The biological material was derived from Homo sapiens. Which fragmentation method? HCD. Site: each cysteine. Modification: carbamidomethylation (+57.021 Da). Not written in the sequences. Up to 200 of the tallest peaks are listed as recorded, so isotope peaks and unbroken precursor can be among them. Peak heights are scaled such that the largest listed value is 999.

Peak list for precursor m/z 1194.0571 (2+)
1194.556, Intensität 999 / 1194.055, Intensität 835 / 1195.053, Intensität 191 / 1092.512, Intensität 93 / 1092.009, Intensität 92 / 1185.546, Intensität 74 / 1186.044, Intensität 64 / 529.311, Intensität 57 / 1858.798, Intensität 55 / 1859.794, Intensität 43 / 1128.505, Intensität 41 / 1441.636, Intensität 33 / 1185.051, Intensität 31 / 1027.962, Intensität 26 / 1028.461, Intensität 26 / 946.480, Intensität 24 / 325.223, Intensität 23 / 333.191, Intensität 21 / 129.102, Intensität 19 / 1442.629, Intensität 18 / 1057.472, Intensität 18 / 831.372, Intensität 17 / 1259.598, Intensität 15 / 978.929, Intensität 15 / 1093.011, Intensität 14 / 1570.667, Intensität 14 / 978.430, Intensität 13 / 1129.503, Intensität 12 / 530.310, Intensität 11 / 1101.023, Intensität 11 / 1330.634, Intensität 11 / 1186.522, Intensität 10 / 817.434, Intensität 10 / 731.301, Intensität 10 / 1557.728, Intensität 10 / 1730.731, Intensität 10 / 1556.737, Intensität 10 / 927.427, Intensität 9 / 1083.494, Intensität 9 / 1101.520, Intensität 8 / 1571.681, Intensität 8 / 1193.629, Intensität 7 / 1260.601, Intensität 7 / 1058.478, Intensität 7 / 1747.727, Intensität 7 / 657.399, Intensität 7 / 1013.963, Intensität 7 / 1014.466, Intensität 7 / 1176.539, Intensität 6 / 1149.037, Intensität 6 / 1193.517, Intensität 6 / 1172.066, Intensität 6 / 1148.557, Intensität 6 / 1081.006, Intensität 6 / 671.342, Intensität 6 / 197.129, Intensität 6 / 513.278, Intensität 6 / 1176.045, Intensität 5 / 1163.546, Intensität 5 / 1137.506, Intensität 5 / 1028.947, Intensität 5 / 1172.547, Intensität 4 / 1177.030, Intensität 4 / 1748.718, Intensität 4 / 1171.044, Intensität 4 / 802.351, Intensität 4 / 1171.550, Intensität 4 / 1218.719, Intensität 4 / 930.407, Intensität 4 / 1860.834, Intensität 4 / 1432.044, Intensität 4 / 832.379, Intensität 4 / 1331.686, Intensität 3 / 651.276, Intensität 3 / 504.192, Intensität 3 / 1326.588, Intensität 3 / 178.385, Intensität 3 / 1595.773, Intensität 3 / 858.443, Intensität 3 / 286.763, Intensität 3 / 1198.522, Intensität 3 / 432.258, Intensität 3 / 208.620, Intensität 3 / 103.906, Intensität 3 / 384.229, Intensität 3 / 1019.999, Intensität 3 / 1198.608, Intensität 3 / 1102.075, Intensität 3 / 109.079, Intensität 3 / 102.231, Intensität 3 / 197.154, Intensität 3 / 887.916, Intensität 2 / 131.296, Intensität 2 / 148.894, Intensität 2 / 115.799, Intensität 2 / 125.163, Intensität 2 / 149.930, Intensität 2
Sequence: NLREGTCPEAPTDECKPVKW
Estimated probability: 99%
Also possible: nothing close
Mods: only the fixed ones | Elemental formula: C101H159N29O34S2 | Calculated mass: 2386.1046 Da | Mass error: -2.1 ppm | Share of listed intensity explained: 93% | Cleavages seen: 14 of 19 | From protein: Serotransferrin (TF, P02787) | Order taken from the database: N1-R3, G5-T6, P8-E9, P11-T12
Marked peaks: prec++ isotope = 1194.556, prec++ = 1194.055, prec++ 2nd isotope = 1195.053, b19++ isotope = 1092.512, b19++ = 1092.009, prec-NH3++ = 1185.546, prec-NH3++ isotope = 1186.044, y4 = 529.311, b16 = 1858.798, b16 isotope = 1859.794, b10 = 1128.505, b13 = 1441.636, prec-H2O++ = 1185.051, b18++ = 1027.962, b18++ isotope = 1028.461, y7 = 946.480, KPV internal = 325.223, y2 = 333.191, b13 isotope = 1442.629, b9 = 1057.472, b7 = 831.372, y10 = 1259.598, b17++ isotope = 978.929, b19++ 2nd isotope = 1093.011, b14 = 1570.667, b17++ = 978.430, b10 isotope = 1129.503, y4 isotope = 530.310, y11 = 1330.634, y6 = 817.434, PTDECK internal = 731.301, y13 isotope = 1557.728, b15 = 1730.731, y13 = 1556.737, b19-NH3++ = 1083.494, b14 isotope = 1571.681, y10 isotope = 1260.601, b9 isotope = 1058.478, y5 = 657.399, b6 = 671.342, PV internal = 197.129, b4 = 513.278, b7 isotope = 832.379, b12 = 1326.588, y3 = 432.258, b3 = 384.229